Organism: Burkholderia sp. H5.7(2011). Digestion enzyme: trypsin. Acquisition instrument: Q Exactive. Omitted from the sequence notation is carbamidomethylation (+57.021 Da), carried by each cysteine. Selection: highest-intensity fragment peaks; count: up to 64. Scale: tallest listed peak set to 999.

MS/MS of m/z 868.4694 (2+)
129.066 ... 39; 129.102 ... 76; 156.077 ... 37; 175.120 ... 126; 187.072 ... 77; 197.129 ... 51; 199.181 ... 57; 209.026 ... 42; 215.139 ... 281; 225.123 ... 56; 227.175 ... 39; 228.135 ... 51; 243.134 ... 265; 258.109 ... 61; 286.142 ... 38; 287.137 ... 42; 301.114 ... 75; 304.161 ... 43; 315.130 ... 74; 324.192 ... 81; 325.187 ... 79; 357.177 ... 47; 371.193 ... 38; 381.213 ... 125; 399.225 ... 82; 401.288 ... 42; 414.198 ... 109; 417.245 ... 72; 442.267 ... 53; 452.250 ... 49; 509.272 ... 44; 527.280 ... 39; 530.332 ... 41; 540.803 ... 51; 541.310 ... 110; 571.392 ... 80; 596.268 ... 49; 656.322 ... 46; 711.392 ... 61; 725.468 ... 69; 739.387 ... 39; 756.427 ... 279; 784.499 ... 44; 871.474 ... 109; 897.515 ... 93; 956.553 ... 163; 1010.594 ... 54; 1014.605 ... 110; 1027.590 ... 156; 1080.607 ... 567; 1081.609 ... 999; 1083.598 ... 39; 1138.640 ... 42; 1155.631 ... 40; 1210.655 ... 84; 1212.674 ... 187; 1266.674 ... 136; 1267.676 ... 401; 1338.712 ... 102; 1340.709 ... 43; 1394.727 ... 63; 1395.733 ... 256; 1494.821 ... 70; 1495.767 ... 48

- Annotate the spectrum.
  - 175.12: y(1)
- 215.14: a(2)
- 225.12: b(2)-H2O
- 228.14: internal-VGA
- 243.13: b(2)
- 258.11: internal-AGE
- 287.14: y(2)-NH3
- 304.16: y(2)
- 315.13: internal-GAGE
- 324.19: b(3)-H2O
- 325.19: internal-PLN
- 381.21: b(4)-H2O
- 399.23: b(4)
- 417.25: y(3)
- 452.25: b(5)-H2O
- 509.27: b(6)-H2O
- 527.28: b(6)
- 530.33: y(4)
- 540.80: y(9)++
- 656.32: b(7)
- 739.39: y(6)-NH3
- 756.43: y(6)
- 1080.61: y(9)
- 1266.67: y(11)
- 1394.73: y(13)

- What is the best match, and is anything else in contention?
  1) EIVGAGEPLNPEIIER | very strong, 99%

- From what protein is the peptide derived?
  AMP-dependent synthetase (CO711_25130, A0ABN5D375, Burkholderia cepacia), residues 313 to 328; number of other genes with the same peptide: 21.